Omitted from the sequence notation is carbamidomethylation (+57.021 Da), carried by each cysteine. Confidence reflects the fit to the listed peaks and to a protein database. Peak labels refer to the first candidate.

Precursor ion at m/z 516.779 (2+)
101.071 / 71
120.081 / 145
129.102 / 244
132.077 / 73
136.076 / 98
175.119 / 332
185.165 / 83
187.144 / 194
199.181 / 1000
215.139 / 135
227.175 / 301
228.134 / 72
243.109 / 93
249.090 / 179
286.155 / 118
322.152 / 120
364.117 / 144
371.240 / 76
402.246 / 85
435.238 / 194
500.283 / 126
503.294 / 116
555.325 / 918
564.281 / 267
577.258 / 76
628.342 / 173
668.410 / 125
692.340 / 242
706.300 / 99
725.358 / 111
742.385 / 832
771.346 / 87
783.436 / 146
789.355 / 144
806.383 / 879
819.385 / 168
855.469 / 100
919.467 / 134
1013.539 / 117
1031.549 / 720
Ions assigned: 101.07 Imm-Q, 175.12 y1, 199.18 a2, 227.18 b2, 322.15 y2, 371.24 y3-CH4SO, 435.24 y3, 500.28 y4-CH4SO, 564.28 y4, 628.34 y5-CH4SO, 692.34 y5, 742.39 y6-CH4SO, 789.36 y6-NH3, 806.38 y6, 855.47 y7-CH4SO, 919.47 y7
ID: LLNQEIM[+15.9949]R
Confidence in the match: 0.99
Alternative assignments: n/a
Modifications: oxidation on M7
Formula: C43H77N13O14S
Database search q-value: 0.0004
Neutral mass: 1031.543 Da
Order not fixed by the main ion series: none

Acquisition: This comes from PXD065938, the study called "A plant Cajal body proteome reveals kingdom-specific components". Sample from Nicotiana benthamiana. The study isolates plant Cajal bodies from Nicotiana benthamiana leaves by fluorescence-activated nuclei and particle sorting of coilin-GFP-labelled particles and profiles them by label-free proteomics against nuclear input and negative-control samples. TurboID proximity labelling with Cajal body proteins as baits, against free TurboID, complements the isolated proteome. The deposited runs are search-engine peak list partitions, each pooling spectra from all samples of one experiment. Sample conditions: material: leaf; extract: streptavidin-enriched biotinylated proteins; treatment: biotin labelling; method: Q Exactive HF, top7; pooled peak list. The enzyme used for digestion was trypsin. Processing: isotope clusters collapsed and converted to charge 1; other peaks left as measured.